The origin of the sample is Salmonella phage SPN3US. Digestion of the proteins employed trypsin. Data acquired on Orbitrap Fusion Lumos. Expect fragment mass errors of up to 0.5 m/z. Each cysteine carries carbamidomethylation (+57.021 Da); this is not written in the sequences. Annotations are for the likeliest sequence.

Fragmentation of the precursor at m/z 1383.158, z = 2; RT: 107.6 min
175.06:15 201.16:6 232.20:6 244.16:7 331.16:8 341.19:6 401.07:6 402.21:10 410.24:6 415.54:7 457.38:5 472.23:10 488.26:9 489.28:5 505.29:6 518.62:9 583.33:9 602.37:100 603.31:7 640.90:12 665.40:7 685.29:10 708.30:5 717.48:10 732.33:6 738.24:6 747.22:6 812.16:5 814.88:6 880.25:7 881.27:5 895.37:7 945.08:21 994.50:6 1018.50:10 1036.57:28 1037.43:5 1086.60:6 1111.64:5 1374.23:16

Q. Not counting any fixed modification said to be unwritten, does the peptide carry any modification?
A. No, nothing to report.

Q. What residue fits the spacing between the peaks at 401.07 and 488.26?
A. Here the gap is 87.19, a match for serine (S) with its residue mass of 87.03.

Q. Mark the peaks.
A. {"y_1 +R": 175.06, "y_2 +G": 232.20, "y_3 +V": 331.16, "y_4 +A": 402.21, "y_6 +LS": 602.37, "y_7 +D": 717.48, "y_8 +Y": 880.25, "y_9 +R": 1036.57, "y_16²⁺": 945.08, "b_2 +EA": 201.16, "b_4 +AE": 401.07, "b_5 +S": 488.26, "y_5-NH3": 472.23, "y_9-H2O": 1018.50, "b_6-H2O": 583.33, "b_10-H2O": 1086.60, "a_3": 244.16, "parent-H2O²⁺": 1374.23, "y_6 M+1": 603.31, "y_9 M+1": 1037.43}

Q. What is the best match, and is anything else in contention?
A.
- EAAESLFENLFFSEDRYDLSAVGR (0.99)

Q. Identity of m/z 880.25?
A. Assignment for m/z 880.25: y_8, i.e. the last 8 residues (YDLSAVGR), charge 1+.

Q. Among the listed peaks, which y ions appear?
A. y1, y2, y3, y4, y6, y7, y8, y9 and y16.